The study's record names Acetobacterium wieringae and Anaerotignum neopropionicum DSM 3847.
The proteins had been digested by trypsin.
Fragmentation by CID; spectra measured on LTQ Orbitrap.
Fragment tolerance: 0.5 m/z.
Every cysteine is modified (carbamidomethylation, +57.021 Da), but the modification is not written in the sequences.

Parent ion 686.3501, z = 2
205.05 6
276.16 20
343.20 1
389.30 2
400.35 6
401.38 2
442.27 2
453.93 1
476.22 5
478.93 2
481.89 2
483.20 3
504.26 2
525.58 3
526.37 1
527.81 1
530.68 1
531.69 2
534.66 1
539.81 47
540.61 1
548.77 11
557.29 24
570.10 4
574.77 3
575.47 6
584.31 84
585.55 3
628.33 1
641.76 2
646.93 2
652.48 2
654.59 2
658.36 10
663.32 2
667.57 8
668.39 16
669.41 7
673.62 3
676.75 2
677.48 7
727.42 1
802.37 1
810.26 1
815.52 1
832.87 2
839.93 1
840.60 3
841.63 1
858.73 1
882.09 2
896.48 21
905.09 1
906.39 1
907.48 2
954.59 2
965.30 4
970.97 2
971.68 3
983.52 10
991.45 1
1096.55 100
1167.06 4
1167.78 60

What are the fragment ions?
205.05	y1 +W
276.16	y2 +A
476.22	y4 +SI
557.29	b5
896.48	b8 +EPI
983.52	b9 +S
1096.55	b10 +I
548.77	b10++
1167.78	b11 +A
584.31	b11++
539.81	b10-H2O++
658.36	a6
668.39	y6-H2O or b6-H2O
677.48	precursor-H2O++

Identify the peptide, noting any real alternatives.
RGEVDEPISIAW (very high, 99%)